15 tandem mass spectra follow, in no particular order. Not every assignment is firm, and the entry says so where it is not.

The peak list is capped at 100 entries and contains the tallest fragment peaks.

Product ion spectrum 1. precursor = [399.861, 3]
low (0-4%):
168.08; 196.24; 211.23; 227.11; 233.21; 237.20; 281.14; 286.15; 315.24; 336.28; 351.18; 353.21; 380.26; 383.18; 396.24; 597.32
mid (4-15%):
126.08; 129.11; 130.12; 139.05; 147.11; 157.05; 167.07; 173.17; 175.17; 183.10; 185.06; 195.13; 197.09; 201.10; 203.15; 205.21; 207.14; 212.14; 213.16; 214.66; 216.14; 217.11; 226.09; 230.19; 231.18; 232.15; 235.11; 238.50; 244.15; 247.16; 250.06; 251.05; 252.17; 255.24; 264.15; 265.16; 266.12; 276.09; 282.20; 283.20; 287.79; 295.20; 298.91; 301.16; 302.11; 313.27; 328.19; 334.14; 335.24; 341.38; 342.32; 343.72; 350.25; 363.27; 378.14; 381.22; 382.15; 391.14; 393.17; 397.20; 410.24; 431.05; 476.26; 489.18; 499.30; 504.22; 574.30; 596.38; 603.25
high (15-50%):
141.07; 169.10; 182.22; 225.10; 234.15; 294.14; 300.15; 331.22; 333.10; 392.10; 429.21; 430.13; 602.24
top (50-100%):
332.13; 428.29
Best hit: SHS(ph)PLPAPPSK (confidence 90%); or S(ph)HSPLPAPPSK (confidence 10%)
Too few site-determining ions to place the modification firmly.
Explained intensity: 42%
Taxon: Mus musculus
Fragment annotation under the best match:
129.11 → y1-H2O
147.11 → y1
214.66 → y4++
216.14 → y2-H2O
217.11 → y2-NH3
225.10 → b2
234.15 → y2
294.14 → b3-H3PO4
298.91 → y6++
331.22 → y3
391.14 → b4-H3PO4
392.10 → b3
393.17 → b3 iso1
410.24 → y4-H2O
428.29 → y4
429.21 → y4 iso1
489.18 → b4
499.30 → y5
504.22 → b5-H3PO4
596.38 → y6
597.32 → y6 iso1
602.24 → b5
603.25 → b5 iso1

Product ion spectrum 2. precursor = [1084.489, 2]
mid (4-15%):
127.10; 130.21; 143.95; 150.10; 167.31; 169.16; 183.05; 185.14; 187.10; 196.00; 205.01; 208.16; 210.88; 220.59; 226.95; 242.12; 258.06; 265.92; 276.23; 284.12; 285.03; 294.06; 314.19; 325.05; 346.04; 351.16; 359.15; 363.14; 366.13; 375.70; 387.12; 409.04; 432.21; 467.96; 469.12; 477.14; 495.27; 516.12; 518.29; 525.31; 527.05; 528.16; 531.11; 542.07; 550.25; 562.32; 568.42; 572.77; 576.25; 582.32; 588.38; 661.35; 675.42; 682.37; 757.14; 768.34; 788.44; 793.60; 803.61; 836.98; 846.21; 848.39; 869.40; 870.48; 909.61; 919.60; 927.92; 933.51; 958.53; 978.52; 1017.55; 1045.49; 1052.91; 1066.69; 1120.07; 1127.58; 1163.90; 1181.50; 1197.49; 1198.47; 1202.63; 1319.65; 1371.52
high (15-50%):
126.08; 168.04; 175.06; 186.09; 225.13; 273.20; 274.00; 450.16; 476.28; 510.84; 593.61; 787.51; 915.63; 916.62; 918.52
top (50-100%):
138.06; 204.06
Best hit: HSSSSPVS(ph)GTMDKPVDLSTR (confidence 55%); or HSSSS(ph)PVSGTMDKPVDLSTR (confidence 20%); or HSS(ph)SSPVSGTMDKPVDLSTR (confidence 10%); or HSSS(ph)SPVSGTMDKPVDLSTR (confidence 5%)
Too few site-determining ions to place the modification firmly.
Taxon: Mus musculus
Fragment annotation under the best match:
175.06 → y1
225.13 → b2
276.23 → y2
284.12 → a3
294.06 → b3-H2O
363.14 → y3
476.28 → y4
477.14 → y4 iso1
682.37 → b7
787.51 → y7
788.44 → y7 iso1
793.60 → y14++
915.63 → y8
1319.65 → y12

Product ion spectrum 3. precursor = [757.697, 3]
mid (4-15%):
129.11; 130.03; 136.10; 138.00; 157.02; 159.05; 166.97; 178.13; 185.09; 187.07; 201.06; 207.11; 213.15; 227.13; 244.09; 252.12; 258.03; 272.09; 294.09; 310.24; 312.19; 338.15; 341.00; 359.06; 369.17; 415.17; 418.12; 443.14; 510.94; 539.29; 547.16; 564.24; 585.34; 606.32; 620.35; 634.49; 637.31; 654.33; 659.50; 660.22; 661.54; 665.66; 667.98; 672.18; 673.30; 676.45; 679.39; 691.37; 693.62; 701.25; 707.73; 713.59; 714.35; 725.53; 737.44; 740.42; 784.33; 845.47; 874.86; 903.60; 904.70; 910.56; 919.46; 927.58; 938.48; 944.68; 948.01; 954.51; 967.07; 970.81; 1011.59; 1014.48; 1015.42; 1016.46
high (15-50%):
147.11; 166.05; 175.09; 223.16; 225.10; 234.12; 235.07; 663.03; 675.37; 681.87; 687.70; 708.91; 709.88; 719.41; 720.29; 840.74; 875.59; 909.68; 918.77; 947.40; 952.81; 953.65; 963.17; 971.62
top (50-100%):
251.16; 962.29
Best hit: LHSSS(ph)LELGPRPLEQENER (confidence 65%); or LHSS(ph)SLELGPRPLEQENER (confidence 20%); or LHS(ph)SSLELGPRPLEQENER (confidence 10%)
Too few site-determining ions to place the modification firmly.
Taxon: Mus musculus
Fragment annotation under the best match:
175.09 → y1
213.15 → b4++
223.16 → a2
251.16 → b2
310.24 → a3
338.15 → b3
418.12 → y3
547.16 → y4
564.24 → a5
634.49 → y10++
663.03 → y11++
675.37 → y5
676.45 → y5 iso1
719.41 → y12++
840.74 → y14++
918.77 → y16-H3PO4++ or b16-H2O++
927.58 → b16++
947.40 → b8
962.29 → y17-H3PO4++
1014.48 → y8
1015.42 → y8 iso1

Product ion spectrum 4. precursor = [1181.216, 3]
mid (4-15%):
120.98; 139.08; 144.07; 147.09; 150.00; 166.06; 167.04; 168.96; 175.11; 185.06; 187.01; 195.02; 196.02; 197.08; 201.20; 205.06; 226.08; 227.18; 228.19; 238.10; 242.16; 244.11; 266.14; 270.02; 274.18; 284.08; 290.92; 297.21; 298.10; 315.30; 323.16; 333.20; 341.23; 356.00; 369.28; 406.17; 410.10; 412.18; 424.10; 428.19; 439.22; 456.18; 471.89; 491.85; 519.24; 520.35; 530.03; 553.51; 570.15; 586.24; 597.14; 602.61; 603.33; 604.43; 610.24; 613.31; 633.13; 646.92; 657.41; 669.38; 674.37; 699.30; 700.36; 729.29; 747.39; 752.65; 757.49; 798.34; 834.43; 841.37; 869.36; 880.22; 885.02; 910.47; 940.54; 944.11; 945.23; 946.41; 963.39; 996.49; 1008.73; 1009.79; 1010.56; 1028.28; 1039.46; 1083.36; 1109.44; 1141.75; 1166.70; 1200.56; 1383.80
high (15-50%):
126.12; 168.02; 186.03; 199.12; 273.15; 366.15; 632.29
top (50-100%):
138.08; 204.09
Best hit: unassigned

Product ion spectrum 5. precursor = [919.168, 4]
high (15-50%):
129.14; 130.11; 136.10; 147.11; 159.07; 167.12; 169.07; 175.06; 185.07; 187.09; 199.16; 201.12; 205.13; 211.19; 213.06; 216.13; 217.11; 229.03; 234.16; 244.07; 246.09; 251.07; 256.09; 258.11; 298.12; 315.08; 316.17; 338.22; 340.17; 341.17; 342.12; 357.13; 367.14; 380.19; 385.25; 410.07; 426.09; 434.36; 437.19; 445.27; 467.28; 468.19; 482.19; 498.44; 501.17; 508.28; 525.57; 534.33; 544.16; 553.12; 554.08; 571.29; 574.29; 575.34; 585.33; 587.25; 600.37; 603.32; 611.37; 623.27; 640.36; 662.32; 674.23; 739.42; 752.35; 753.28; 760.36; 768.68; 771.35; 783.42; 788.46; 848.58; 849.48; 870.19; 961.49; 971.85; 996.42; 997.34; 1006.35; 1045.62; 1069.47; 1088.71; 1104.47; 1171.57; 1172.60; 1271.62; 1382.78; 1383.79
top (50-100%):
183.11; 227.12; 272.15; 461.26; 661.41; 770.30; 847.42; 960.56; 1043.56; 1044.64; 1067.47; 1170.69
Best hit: EAHESSEPEAFGEPASEGES(ph)PGPDPLLSVSLGGLSK (confidence 70%); or EAHESSEPEAFGEPAS(ph)EGESPGPDPLLSVSLGGLSK (confidence 30%)
Too few site-determining ions to place the modification firmly.
Taxon: Mus musculus
Fragment annotation under the best match:
129.14 → y1-H2O
147.11 → y1
183.11 → b2-H2O
201.12 → b2
216.13 → y2-H2O
234.16 → y2
338.22 → b3
434.36 → b8++
461.26 → y5
467.28 → b4
534.33 → b10++
554.08 → b5
574.29 → y6
623.27 → b6-H2O
661.41 → y7
662.32 → y7 iso1
760.36 → y8
770.30 → b7
771.35 → b7 iso1
847.42 → y9
848.58 → y9 iso1
960.56 → y10
961.49 → y10 iso1
996.42 → b9
1067.47 → b10
1069.47 → b20++
1170.69 → y12
1171.57 → y12 iso1
1271.62 → b12
1382.78 → y14

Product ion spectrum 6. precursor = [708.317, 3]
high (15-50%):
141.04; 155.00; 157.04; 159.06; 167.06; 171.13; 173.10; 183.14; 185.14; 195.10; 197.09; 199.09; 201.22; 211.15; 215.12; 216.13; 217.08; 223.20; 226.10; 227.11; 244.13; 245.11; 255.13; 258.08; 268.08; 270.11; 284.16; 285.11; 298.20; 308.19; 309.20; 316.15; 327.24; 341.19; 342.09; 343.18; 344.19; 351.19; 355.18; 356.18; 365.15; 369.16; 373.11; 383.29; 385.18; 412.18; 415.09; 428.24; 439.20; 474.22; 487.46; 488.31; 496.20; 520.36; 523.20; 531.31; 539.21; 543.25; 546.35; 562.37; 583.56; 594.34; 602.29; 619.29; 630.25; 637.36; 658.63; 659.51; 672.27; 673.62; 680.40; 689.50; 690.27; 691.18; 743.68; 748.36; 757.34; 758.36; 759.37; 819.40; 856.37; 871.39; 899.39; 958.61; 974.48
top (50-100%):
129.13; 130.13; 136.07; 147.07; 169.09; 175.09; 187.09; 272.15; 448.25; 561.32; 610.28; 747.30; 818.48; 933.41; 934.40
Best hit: unidentified

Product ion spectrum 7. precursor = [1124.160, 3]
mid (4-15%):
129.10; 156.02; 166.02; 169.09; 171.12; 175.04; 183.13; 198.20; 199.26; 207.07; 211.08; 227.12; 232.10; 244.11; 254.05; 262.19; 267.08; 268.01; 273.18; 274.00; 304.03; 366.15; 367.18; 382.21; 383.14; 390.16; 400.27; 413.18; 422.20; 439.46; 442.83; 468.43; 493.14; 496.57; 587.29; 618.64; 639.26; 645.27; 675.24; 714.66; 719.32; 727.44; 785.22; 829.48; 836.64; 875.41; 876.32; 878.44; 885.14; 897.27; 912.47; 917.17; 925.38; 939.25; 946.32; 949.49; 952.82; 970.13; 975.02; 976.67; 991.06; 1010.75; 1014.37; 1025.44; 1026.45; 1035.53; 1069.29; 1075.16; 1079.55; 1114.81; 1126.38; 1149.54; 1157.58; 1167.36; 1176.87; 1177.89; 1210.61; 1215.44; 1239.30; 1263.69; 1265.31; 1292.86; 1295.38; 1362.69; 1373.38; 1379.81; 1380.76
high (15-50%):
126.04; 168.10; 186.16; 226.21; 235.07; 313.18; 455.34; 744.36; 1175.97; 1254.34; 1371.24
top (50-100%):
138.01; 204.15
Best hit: none found

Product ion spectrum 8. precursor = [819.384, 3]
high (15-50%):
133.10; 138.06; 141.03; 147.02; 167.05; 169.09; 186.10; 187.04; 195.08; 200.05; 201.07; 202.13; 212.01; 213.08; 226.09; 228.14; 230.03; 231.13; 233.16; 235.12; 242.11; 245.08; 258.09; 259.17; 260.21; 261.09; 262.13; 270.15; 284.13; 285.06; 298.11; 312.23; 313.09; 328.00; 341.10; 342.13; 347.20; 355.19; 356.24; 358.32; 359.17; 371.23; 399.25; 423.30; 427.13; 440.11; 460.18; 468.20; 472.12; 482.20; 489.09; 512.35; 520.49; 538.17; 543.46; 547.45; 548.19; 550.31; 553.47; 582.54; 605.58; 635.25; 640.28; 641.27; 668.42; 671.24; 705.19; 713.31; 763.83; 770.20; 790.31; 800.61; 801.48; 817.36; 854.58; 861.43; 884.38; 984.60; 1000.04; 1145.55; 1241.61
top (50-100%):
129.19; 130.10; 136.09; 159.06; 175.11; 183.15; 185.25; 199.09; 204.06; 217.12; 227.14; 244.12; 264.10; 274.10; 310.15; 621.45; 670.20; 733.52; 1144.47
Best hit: not identified

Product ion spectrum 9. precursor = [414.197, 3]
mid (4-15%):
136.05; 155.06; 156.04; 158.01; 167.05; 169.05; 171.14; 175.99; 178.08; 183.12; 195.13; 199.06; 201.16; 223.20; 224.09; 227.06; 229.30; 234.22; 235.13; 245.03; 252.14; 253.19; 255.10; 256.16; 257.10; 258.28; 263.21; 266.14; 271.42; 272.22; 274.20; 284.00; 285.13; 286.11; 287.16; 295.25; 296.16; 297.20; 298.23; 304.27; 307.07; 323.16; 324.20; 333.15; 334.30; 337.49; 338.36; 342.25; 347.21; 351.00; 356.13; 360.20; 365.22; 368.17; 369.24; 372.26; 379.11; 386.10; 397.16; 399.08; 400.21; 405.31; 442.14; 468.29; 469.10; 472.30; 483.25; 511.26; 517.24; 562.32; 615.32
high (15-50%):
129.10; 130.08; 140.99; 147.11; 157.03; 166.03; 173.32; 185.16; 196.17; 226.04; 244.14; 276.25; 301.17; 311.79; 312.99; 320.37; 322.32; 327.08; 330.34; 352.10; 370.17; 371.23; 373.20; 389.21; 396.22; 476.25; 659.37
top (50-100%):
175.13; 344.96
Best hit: KPSMGS(ph)PSLTR (confidence 95%)
Explained intensity: 10%
Taxon: Mus musculus
Fragment annotation:
175.13 → y1
226.04 → b2
287.16 → y5++
389.21 → y3
476.25 → y4
483.25 → b9++ or b5-H2O

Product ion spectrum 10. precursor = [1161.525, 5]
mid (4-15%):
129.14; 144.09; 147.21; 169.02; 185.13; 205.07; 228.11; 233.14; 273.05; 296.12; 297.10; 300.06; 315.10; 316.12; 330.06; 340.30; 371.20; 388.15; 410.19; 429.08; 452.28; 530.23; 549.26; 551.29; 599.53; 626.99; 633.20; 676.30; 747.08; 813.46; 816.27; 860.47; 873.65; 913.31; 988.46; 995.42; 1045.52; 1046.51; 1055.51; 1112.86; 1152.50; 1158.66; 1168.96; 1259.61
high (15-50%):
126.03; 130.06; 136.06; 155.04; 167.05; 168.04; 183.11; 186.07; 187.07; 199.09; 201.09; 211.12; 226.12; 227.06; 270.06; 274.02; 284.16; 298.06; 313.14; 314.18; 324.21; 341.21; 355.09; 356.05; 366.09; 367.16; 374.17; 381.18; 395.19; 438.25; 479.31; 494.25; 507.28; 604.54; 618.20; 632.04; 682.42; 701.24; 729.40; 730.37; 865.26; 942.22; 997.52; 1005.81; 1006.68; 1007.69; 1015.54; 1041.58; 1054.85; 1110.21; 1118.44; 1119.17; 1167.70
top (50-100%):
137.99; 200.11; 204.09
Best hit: no confident match

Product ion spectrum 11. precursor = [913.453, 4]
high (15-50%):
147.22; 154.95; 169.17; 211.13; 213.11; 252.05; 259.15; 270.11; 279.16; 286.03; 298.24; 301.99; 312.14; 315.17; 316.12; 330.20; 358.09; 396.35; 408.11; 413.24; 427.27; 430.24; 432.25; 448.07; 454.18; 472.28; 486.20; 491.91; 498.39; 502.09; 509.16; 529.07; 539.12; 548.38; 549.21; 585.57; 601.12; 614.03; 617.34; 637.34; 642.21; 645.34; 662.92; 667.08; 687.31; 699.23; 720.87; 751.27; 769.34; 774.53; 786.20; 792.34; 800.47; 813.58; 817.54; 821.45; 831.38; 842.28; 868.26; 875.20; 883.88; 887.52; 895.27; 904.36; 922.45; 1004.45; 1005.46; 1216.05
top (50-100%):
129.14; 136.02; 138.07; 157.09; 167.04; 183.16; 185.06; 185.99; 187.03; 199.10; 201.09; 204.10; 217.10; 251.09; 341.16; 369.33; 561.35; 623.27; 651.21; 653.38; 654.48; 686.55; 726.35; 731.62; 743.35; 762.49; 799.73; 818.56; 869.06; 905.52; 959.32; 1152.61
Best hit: unknown

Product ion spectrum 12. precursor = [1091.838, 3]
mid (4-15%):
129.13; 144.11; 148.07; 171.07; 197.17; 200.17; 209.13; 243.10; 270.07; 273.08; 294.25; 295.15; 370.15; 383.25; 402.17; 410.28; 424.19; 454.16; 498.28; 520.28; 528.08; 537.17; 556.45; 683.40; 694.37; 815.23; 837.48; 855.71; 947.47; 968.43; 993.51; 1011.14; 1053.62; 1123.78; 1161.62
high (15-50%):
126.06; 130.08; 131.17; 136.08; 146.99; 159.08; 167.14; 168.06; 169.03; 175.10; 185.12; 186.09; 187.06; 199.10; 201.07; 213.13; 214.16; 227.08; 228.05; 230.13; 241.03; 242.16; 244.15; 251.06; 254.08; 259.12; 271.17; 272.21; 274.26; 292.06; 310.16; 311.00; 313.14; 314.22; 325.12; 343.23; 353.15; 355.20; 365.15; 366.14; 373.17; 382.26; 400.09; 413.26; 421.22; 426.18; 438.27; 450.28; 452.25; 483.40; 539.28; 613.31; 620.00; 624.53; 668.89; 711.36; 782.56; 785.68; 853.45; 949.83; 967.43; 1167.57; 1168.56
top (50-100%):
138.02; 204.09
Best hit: none found

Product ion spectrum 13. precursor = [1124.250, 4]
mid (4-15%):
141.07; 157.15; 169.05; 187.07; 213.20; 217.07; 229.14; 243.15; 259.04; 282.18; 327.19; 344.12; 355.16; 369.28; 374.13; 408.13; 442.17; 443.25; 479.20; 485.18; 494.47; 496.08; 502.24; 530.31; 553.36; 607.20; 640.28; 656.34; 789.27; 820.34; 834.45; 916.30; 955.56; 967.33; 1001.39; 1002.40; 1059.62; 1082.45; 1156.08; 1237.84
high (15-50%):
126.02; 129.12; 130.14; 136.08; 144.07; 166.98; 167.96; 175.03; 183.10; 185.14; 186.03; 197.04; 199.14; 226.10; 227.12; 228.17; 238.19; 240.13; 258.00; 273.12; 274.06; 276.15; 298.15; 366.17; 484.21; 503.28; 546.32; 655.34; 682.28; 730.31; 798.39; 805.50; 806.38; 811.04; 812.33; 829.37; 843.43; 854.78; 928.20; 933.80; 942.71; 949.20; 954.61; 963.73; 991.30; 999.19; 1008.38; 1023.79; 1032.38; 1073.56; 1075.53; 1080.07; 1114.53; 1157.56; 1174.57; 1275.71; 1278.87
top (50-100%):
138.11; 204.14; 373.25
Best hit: none found

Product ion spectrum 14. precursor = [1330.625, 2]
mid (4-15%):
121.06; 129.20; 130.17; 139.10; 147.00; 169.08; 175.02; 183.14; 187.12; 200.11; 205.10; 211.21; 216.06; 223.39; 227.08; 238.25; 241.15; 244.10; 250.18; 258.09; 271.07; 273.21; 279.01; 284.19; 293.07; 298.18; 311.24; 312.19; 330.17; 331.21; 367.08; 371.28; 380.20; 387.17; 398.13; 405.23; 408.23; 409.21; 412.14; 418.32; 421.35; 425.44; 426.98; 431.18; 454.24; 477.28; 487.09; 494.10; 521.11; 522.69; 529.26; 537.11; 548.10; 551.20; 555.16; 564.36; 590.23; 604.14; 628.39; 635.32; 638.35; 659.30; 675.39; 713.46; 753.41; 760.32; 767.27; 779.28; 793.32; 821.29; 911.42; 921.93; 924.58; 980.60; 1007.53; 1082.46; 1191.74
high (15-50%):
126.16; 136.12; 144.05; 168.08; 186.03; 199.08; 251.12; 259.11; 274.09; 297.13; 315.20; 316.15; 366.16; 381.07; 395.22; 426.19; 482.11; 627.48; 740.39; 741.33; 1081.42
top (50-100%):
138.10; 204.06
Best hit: no reliable match

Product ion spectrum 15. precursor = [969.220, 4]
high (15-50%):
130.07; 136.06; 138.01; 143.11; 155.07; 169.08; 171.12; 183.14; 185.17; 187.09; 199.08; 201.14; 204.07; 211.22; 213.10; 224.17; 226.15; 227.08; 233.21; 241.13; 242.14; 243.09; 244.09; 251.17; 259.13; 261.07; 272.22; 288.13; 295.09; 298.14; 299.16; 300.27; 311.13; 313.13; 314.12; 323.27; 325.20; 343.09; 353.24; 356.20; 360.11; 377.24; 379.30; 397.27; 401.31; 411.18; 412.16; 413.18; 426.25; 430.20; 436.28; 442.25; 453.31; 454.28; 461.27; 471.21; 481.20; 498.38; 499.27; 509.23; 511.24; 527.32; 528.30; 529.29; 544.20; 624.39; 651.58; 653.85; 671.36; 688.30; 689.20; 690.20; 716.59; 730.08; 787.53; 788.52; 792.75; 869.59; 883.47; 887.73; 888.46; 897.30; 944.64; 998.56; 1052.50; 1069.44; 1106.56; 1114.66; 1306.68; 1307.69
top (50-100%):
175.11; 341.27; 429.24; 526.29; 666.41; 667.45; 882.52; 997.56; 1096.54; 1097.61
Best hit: unassigned

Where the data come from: The sample is from Mus musculus. The spectra were recorded on Orbitrap Fusion Lumos. Fragment masses are of low resolution, good to about 0.5 m/z.